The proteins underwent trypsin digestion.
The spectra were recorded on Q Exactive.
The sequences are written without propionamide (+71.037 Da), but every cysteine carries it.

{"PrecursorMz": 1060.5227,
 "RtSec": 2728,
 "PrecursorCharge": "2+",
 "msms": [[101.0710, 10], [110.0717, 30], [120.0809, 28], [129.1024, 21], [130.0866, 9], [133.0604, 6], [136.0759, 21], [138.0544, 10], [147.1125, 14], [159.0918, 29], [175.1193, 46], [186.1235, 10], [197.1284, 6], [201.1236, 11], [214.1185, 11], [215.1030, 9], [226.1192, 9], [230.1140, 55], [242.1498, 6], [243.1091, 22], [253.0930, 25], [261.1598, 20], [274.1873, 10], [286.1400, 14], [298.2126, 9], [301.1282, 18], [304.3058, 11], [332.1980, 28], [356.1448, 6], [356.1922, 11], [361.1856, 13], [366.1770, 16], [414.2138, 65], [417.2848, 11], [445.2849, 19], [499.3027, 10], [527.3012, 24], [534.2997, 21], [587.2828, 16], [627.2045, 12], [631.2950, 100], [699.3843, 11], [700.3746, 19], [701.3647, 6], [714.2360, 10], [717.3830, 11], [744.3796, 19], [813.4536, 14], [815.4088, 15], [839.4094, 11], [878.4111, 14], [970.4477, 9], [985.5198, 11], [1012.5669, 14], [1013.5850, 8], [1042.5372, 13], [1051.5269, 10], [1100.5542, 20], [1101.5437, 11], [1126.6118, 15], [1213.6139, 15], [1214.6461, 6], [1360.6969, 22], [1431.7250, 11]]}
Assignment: VDAAGM[Oxidation]QAFIDGLALPEEEK
Match confidence: 90%
Other candidates: nothing close
PTMs: oxidation on M6
Matched intensity: 34%
Backbone bonds with an ion: 11 of 19
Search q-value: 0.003
Assignments: 101.0710 is imm Q, 120.0809 is imm F, 129.1024 is y1-H2O, 130.0866 is y1-NH3, 147.1125 is y1, 215.1030 is b2, 242.1498 is GLA internal, 286.1400 is b3, 298.2126 is LAL internal, 332.1980 is AFI internal, 356.1448 is PEE internal, 631.2950 is y5, 744.3796 is y6, 815.4088 is y7, 985.5198 is y9, 1051.5269 is precursor-H2O++, 1100.5542 is y10, 1213.6139 is y11, 1360.6969 is y12, 1431.7250 is y13